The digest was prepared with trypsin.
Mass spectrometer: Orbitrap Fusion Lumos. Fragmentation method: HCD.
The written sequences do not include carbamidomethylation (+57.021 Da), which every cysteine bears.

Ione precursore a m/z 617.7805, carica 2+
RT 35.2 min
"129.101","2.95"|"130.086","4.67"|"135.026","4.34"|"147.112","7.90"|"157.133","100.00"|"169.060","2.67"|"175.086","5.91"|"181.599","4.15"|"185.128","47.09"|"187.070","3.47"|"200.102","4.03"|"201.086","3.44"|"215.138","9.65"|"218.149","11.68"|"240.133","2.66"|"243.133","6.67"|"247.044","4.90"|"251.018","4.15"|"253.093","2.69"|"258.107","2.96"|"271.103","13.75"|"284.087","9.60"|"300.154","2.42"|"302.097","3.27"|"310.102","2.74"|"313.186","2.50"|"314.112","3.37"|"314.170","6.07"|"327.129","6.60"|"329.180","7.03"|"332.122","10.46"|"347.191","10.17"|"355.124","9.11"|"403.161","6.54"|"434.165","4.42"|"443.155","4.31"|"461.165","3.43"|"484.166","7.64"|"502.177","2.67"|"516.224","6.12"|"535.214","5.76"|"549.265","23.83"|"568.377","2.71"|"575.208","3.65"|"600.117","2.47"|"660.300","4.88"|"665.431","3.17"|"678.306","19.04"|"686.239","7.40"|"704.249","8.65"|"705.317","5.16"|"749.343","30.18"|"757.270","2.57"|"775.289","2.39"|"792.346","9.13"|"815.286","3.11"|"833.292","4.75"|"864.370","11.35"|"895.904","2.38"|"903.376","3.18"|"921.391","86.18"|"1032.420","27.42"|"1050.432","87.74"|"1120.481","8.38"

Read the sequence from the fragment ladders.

The 2+ precursor ion, m/z 617.7805, has neutral mass 1233.546 Da.

y series from the C-terminal end, starting value H2O + H+ (19.018):
y1 147.112: +128.094 = K
y2 218.149: +71.037 = A
y3 347.191: +129.042 = E
y ion 549.265: +202.074 = a mass that would fit A + M, or D + S
y ion 678.306: +129.041 = E
y ion 749.343: +71.037 = A
y ion 864.370: +115.027 = D
y ion 921.391: +57.021 = G
y ion 1050.432: +129.041 = E
Step from the last y ion to MH+: 184.12 = a mass that would fit A + L/I

b series, read from the N-terminus, starting from a proton (1.007):
b2 185.128: +184.121 = a mass that would fit A + L/I
b3 314.170: +129.042 = E

Together the steps give <gap 184.121>EGDAE<gap 202.074>EAK, with each open stretch written as its mass.

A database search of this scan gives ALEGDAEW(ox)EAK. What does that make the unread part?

184.121 = AL (calculated 184.121)
202.074 = W(ox) (calculated 202.074)
Its calculated mass is 1233.551 Da, and the precursor gives 1233.546.

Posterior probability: 90%
Ions assigned:
* 147.11 = y1
* 218.15 = y2
* 347.19 = y3
* 549.27 = y4
* 678.31 = y5
* 749.34 = y6
* 864.37 = y7
* 921.39 = y8
* 1050.43 = y9
* 185.13 = b2
* 314.17 = b3
* 129.10 = y1-H2O
* 130.09 = y1-NH3
* 329.18 = y3-H2O
* 660.30 = y5-H2O
* 903.38 = y8-H2O
* 1032.42 = y9-H2O
* 157.13 = a2
* 169.06 = int EG-H2O
* 187.07 = int EG
* 201.09 = int AE
* 215.14 = int LE-CO
* 243.13 = int LE
* 284.09 = int EGD-H2O
* 300.15 = int LEG
* 302.10 = int EGD
* 314.11 = int EW(ox)-H2O
* 332.12 = int EW(ox)
* 403.16 = int AEW(ox)
* 443.16 = int EW(ox)E-H2O
* 461.17 = int EW(ox)E